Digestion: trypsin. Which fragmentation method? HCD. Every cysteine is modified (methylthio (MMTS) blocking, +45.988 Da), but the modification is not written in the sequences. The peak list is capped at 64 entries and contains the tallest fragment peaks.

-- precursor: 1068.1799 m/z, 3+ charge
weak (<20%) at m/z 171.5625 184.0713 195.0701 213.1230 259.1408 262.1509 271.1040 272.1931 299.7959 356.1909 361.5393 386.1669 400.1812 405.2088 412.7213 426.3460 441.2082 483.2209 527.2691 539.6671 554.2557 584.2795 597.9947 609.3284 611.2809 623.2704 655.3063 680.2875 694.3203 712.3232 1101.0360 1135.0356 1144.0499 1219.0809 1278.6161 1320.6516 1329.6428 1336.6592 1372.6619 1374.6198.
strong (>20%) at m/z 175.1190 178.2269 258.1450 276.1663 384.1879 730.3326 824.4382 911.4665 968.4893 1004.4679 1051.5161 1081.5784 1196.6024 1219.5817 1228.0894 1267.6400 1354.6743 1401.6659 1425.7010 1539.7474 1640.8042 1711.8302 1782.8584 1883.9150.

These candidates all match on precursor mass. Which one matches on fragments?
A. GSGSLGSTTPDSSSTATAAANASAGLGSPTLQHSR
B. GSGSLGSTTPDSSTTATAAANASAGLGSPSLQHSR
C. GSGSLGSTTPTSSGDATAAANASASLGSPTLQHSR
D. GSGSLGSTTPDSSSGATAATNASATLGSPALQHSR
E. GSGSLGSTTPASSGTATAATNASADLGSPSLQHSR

E. Matching b and y ions: 6 for A, 11 for B, 6 for C, 6 for D and 21 for E.

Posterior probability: 0.99
Fragment assignments:
y26^2: 1228.0894
y7: 824.4382
y9: 968.4893
y10: 1081.5784
y13: 1354.6743
y15: 1539.7474
y16: 1640.8042
y12: 1267.6400
y11: 1196.6024
y26-NH3^2: 1219.5817
y17: 1711.8302
y14: 1425.7010
y18: 1782.8584
y8: 911.4665
b5-H2O: 384.1879
b9-H2O: 730.3326
GSL internal: 258.1450
y1: 175.1190
y19: 1883.9150
y4: 527.2691
y26-H2O^2: 1219.0809
y27^2: 1278.6161
y24-H2O^2: 1135.0356
y2: 262.1509
b4-H2O: 271.1040
y24^2: 1144.0499
y29^2: 1372.6619
y13-H2O: 1336.6592
b3-H2O: 184.0713
y7^2: 412.7213
b6-H2O: 441.2082
PASSG internal: 400.1812